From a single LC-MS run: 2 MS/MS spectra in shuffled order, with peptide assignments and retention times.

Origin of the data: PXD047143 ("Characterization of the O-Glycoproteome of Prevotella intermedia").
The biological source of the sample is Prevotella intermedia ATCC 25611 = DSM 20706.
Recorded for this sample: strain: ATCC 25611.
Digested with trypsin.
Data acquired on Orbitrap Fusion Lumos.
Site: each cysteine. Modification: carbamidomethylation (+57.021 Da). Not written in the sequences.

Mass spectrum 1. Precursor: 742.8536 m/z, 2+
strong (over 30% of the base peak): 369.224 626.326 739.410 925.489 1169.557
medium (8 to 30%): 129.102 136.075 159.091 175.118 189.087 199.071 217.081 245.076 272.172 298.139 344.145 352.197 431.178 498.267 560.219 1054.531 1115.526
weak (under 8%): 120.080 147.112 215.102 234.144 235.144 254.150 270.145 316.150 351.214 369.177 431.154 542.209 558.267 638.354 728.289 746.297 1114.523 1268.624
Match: DTVDEWIQEPPR - 99%
Labelled peaks:
175.118 → y1
272.172 → y2
369.224 → y3
498.267 → y4
626.326 → y5
739.410 → y6
925.489 → y7
1054.531 → y8
1169.557 → y9
1268.624 → y10
217.081 → b2
316.150 → b3
431.178 → b4
560.219 → b5
746.297 → b6
351.214 → y3-18
352.197 → y3-17
199.071 → b2-18
298.139 → b3-18
542.209 → b5-18
728.289 → b6-18
189.087 → a2
215.102 → int VD
245.076 → int DE
344.145 → int VDE
431.154 → int DEW
159.091 → immonium W
Eluted at 43.2 min

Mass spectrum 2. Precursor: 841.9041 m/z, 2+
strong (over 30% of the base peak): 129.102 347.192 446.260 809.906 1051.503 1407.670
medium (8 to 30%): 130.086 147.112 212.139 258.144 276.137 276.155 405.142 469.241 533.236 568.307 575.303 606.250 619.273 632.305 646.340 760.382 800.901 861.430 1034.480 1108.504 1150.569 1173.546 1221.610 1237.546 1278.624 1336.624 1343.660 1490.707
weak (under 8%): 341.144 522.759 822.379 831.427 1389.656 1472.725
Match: KM[Oxidation]EGAVW[Trp->Kynurenin]TNAEVAEK - 90%
Labelled peaks:
147.112 → y1
276.155 → y2
347.192 → y3
446.260 → y4
575.303 → y5
646.340 → y6
760.382 → y7
861.430 → y8
1051.503 → y9
1150.569 → y10
1221.610 → y11
1278.624 → y12
276.137 → b2
533.236 → b5
632.305 → b6
822.379 → b7
1108.504 → b10
1237.546 → b11
619.273 → b11^2
1336.624 → b12
129.102 → y1-18
130.086 → y1-17
258.144 → y2-18
1034.480 → y9-17
1490.707 → y14-64
212.139 → b2-64
469.241 → b5-64
568.307 → b6-64
1173.546 → b11-64
1343.660 → b13-64
1389.656 → b13-18
809.906 → p-64^2
405.142 → int M[Oxidation]EGA
Eluted at 26.2 min